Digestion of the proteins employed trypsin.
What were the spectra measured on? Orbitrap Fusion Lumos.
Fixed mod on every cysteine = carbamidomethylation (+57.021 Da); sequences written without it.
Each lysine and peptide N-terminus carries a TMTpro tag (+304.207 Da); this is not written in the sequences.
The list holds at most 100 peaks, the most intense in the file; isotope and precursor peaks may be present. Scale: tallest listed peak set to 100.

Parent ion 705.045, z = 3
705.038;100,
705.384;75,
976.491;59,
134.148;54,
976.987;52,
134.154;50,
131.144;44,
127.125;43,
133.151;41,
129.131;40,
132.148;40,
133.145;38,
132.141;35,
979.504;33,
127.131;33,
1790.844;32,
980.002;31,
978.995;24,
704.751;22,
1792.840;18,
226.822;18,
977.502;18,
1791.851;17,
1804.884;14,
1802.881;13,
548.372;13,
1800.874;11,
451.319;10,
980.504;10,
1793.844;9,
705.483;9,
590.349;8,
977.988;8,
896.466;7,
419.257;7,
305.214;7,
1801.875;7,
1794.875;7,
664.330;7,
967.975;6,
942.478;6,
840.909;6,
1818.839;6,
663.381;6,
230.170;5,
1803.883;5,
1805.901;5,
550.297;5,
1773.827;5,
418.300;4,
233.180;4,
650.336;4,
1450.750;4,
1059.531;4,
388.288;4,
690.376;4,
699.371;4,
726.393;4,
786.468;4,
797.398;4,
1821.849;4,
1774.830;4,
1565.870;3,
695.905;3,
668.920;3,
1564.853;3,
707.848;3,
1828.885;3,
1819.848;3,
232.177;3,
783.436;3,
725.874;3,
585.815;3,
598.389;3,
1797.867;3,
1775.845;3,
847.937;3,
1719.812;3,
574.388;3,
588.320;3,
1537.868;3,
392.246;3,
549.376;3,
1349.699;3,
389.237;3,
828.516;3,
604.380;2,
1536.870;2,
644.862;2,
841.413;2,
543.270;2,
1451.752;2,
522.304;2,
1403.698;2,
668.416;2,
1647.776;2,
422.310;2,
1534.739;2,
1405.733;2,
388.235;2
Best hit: NMLTGQNLESTFK, carrying a sodium ion in place of a proton (+21.982 Da) at an undetermined site
Match probability: 0.40
Fragment annotation: 451.319 = y1 +K; 598.389 = y2 +F; 786.468 = y4 +ST; 1349.699 = y9; 1450.750 = y10 +T; 725.874 = y10²⁺; 847.937 = y12²⁺ +ML; 419.257 = b1 +N; 550.297 = b2 +M; 663.381 = b3 +L; 522.304 = a2; 699.371 = precursor-NH3³⁺; 305.214 = cleaved tag; 127.125 = tag reporter; 127.131 = tag reporter; 129.131 = tag reporter; 131.144 = tag reporter; 132.141 = tag reporter; 132.148 = tag reporter; 133.145 = tag reporter; 133.151 = tag reporter; 134.148 = tag reporter; 134.154 = tag reporter; 1451.752 = y10 13C